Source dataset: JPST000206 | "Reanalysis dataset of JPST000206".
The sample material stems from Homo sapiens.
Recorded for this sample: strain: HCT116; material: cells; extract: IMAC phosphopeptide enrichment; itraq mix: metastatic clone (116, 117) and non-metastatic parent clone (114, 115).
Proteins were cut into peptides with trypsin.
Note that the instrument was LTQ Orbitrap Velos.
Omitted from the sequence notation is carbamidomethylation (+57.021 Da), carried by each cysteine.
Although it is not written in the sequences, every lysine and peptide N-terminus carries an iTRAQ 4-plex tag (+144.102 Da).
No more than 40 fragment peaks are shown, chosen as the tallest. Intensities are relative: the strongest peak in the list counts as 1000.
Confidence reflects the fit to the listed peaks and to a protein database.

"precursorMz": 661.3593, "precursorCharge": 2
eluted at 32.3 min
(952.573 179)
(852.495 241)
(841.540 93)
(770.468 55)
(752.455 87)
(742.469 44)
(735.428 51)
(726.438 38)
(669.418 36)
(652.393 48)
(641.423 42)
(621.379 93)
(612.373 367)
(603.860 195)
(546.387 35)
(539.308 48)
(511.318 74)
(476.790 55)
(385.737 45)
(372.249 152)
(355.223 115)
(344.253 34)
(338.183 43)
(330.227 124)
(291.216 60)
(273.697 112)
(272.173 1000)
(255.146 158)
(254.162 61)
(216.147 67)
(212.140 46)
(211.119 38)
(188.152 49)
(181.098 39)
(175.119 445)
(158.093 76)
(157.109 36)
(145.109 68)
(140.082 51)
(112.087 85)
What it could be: {"ARPSLTVT(+79.97)PR": "99%"}
Modified residues: phosphorylation on T8
Chemical formula: C51[13C]3H97N17[15N]O18P
Theoretical neutral mass: 1320.7037 Da
Precursor error: +0.3 ppm
Bonds covered: 6 of 9
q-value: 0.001
From protein: Serine/threonine-protein kinase haspin (HASPIN, Q8TF76)
Position in protein: 105-114
Taxon: Homo sapiens
Observed mass: 1320.704 Da
Residues the ladder does not order: P3-L5, V7-T8
Explained peaks: y2 (272.173), y1 (175.119), precursor-H3PO4(2+) (612.373), b8-H3PO4 (952.573), y2-NH3 (255.146), b2 (372.249), b2-NH3 (355.223), b6-H2O (752.455), immonium R-NH3 (112.087), y1-NH3 (158.093), intact tag (145.109), b1 (216.147), y2-H2O (254.162), b8-H3PO4(2+) (476.790), b6 (770.468), a1 (188.152), b5-NH3 (652.393), b4-NH3 (539.308), b6(2+) (385.737), a6 (742.469), a5 (641.423), b5 (669.418), y1-H2O (157.109), a2 (344.253)